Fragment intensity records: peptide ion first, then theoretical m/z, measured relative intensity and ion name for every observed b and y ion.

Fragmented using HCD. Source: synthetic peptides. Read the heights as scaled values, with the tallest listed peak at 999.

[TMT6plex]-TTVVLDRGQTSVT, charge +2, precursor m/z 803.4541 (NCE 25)
219.134 20 y2
331.218 170 b1
407.214 20 y4
432.266 80 b2
507.811 80 b7(2+)
531.334 130 b3
536.322 20 b8(2+)
600.351 60 b9(2+)
630.402 100 b4
650.875 90 b10(2+)
694.391 230 b11(2+)
743.486 50 b5
743.925 999 b12(2+)
748.395 230 y7
858.513 180 b6
863.422 40 y8
976.506 50 y9
1014.615 10 b7
1075.574 80 y10
1174.643 30 y11
1275.690 60 y12

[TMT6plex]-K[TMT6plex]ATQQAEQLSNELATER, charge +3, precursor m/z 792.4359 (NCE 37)
175.119 390 y1
294.218 90 b1(2+)
304.162 50 y2
329.736 90 b2(2+)
380.260 240 b3(2+)
405.209 100 y3
444.289 470 b4(2+)
476.246 180 y4
508.319 999 b5(2+)
543.837 639 b6(2+)
587.428 120 b1
589.330 300 y5
608.359 849 b7(2+)
672.388 779 b8(2+)
718.373 120 y6
728.930 190 b9(2+)
759.513 80 b3
772.446 110 b10(2+)
829.467 70 b11(2+)
832.416 190 y7
887.571 140 b4
893.989 140 b12(2+)
919.448 659 y8
950.531 20 b13(2+)
1015.630 100 b5
1032.532 360 y9
1086.667 70 b6
1101.094 110 b16(2+)
1160.591 240 y10
1215.710 100 b7
1289.633 210 y11
1360.670 170 y12
1488.729 60 y13
1616.787 20 y14
1717.835 20 y15
1788.872 30 y16

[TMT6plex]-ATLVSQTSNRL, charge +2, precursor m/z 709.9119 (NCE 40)
288.203 100 y2
301.207 679 b1
402.255 799 b2
489.278 100 y4
515.339 999 b3
590.326 110 y5
614.407 909 b4
644.365 240 b10(2+)
701.440 450 b5
805.416 290 y7
829.498 200 b6
904.485 350 y8
930.546 120 b7
1017.569 180 y9
1118.616 310 y10
1131.621 100 b9

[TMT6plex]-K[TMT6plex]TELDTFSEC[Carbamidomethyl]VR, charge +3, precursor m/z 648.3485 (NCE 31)
175.119 240 y1
274.187 40 y2
294.218 100 b1(2+)
344.742 50 b2(2+)
409.263 450 b3(2+)
434.218 130 y3
465.805 150 b4(2+)
523.318 999 b5(2+)
563.261 30 y4
573.842 200 b6(2+)
587.428 20 b1
647.376 180 b7(2+)
650.293 130 y5
690.892 140 b8(2+)
755.414 280 b9(2+)
797.361 120 y6
817.518 20 b3
835.429 160 b10(2+)
884.963 140 b11(2+)
898.409 460 y7
1013.436 150 y8
1045.629 20 b5
1126.520 140 y9
1146.677 10 b6
1255.562 30 y10
1356.610 60 y11

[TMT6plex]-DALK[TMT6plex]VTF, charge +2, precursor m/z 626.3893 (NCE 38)
166.086 20 y1
267.134 60 y2
345.197 679 b1
416.234 410 b2
443.792 999 b4(2+)
493.326 839 b5(2+)
529.318 440 b3
543.850 689 b6(2+)
723.460 200 y4
836.544 120 y5
886.576 40 b4
907.581 280 y6

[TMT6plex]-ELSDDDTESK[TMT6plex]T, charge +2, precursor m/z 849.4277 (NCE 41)
359.213 999 b1
472.297 310 b2
477.323 210 y2
564.355 390 y3
674.356 410 b4
693.398 230 y4
789.383 460 b5
794.446 519 y5
904.410 759 b6
909.473 290 y6
1024.500 320 y7
1134.500 370 b8
1226.559 300 y9